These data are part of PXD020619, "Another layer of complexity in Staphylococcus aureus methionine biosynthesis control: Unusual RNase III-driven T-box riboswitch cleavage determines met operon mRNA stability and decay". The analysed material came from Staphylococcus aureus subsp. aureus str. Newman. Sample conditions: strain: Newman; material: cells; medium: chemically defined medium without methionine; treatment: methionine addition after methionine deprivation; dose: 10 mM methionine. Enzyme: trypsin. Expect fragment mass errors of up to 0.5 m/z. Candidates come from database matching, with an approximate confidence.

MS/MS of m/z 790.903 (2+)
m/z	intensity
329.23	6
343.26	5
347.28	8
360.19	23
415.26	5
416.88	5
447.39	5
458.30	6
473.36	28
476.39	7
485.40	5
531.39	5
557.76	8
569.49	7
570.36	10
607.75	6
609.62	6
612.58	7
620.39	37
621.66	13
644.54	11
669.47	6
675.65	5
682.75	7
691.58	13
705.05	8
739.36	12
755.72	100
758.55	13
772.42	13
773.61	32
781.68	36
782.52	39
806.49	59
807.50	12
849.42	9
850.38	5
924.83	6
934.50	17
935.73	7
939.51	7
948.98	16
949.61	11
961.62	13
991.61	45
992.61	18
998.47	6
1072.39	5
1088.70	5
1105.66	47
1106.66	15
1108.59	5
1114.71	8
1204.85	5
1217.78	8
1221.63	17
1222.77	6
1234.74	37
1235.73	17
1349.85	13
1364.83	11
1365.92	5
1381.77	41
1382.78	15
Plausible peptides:
* AKFENGQWFIQGR (99%)
Explained intensity: 66%
Cleavages seen: 11 of 12
Source protein: D-alanine--D-alanyl carrier protein ligase (dltA, A6QFE3)
Species: Staphylococcus aureus
Ions assigned: 755.72 is y(12)++, 806.49 is y(6), 1105.66 is y(9), 991.61 is y(8), 1381.77 is y(11), 620.39 is y(5), 1234.74 is y(10), 781.68 is parent-H2O++, 473.36 is y(4), 360.19 is y(3), 992.61 is y(8) 13C, 1221.63 is b(10), 1235.73 is y(10) 13C, 934.50 is y(7), 1382.78 is y(11) 13C, 1106.66 is y(9) 13C, 961.62 is b(8), 1349.85 is b(11), 691.58 is y(11)++, 807.50 is y(6) 13C, 347.28 is b(3), 476.39 is b(4), 458.30 is b(4)-H2O, 1222.77 is b(10) 13C, 329.23 is b(3)-H2O, 1108.59 is b(9), 343.26 is y(3)-NH3, 1088.70 is y(9)-NH3